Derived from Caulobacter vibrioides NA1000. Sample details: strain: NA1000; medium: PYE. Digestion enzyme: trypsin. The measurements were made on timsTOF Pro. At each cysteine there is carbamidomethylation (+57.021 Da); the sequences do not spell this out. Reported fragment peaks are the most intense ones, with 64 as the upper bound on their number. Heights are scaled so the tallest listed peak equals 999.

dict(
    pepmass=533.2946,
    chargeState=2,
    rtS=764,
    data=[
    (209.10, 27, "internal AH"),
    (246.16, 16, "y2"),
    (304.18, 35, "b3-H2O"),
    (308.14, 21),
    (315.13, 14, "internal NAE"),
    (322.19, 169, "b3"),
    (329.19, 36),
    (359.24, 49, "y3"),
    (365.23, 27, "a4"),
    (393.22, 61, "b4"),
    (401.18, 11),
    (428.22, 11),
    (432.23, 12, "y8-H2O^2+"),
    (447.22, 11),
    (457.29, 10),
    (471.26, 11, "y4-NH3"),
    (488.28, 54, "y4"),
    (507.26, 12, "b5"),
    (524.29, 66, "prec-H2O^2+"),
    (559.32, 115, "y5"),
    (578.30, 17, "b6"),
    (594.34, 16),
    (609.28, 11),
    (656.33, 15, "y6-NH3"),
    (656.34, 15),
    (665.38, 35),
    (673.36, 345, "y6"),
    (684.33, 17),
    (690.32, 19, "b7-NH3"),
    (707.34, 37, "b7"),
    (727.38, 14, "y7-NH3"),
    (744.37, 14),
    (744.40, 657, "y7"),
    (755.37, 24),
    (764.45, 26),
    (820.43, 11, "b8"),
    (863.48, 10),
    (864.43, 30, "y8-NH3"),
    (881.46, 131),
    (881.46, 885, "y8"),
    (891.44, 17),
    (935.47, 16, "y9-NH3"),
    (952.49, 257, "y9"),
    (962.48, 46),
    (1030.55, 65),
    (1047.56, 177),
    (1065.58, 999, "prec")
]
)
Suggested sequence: LAHANAEIAR (prob. 99%)
Molecular formula: C45H76N16O14
Theoretical neutral mass: 1064.5727 Da
Error: +1.8 ppm
Cleavages seen: 8 of 9
Measured neutral mass: 1064.575 Da